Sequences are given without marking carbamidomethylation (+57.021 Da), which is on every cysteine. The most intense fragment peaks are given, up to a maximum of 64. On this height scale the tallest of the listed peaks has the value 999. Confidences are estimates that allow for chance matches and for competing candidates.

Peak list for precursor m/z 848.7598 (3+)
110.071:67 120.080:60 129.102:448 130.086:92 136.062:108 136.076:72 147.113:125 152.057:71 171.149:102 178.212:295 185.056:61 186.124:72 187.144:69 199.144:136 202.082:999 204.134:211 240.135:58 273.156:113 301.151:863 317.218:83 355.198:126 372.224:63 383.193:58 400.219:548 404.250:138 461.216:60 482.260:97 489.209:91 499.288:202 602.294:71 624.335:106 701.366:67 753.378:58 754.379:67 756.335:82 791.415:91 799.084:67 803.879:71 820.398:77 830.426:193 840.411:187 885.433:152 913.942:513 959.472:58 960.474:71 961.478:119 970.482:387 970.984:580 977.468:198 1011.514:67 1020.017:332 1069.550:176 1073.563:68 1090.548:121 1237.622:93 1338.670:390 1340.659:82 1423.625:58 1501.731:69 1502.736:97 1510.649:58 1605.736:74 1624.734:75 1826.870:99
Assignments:
110.071 → imm. H
120.080 → imm. F
129.102 → y1-H2O
130.086 → y1-NH3
136.076 → imm. Y
147.113 → y1
186.124 → y2-H2O
204.134 → y2
317.218 → y3
404.250 → y4
624.335 → y6
753.378 → y7
840.411 → y8
977.468 → y9
1090.548 → y10
1237.622 → y11
1338.670 → y12
1501.731 → y13
1502.736 → y13 13C
1826.870 → y18-CH4SO
Rank 1: [Acetyl]-SNVVVIGGGM[Oxidation]AYTFLHSEGYSIGK
Reliability: strong
Mass error: +8.2 ppm
Matched intensity: 26%
Bonds covered: 12 of 23
Measured neutral mass: 2543.258 Da
Residues whose order the peaks leave open: S1-A11, G19-Y20

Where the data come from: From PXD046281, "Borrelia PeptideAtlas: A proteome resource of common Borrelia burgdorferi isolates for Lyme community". The sample comes from Borreliella burgdorferi. The sample: run type: fraction series; strain: B31-5A4; extract: total proteome, high pH reversed-phase fractionation; fraction: fraction 2.